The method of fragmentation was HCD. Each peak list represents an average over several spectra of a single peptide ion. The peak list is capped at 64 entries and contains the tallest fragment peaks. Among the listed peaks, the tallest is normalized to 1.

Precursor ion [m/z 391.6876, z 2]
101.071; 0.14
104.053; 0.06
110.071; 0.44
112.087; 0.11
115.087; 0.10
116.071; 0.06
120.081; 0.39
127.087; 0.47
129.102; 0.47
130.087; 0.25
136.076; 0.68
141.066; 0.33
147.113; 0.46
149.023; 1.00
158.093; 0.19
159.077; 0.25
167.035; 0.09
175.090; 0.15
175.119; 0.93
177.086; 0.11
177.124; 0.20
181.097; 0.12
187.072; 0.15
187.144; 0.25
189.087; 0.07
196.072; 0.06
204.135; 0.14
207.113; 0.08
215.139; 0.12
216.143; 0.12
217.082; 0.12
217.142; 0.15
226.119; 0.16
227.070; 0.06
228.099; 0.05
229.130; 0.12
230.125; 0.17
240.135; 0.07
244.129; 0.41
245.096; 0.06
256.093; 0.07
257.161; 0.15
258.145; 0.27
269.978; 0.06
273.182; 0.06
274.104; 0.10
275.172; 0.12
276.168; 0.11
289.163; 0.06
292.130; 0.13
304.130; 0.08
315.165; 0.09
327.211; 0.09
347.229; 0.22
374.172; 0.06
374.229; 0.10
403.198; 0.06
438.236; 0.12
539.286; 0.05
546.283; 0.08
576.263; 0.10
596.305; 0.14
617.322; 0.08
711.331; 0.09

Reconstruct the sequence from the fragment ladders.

Precursor at m/z 391.6876 and 2+, hence neutral mass 781.361 Da.

y ladder, starting at 19.018 for water plus a proton, read from the C-terminus:
y1 147.113: +128.095 = K
y2 275.172: +128.059 = Q
y3 438.236: +163.064 = Y
y4 539.286: +101.050 = T
y5 596.305: +57.019 = G
y6 711.331: +115.026 = D
Delta (MH+ - last y): 71.04 = A

ADGTYQK, calculated mass 781.361 Da, is the peptide that was matched.

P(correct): 0.99
Identified fragments: 101.071 imm Q | 129.102 y1-H2O | 130.087 y1-NH3 | 136.076 imm Y | 147.113 y1 | 159.077 a2 | 187.072 b2 | 256.093 internal-DGT-H2O | 257.161 y2-H2O | 258.145 y2-NH3 | 274.104 internal-DGT | 275.172 y2 | 438.236 y3 | 539.286 y4 | 596.305 y5 | 711.331 y6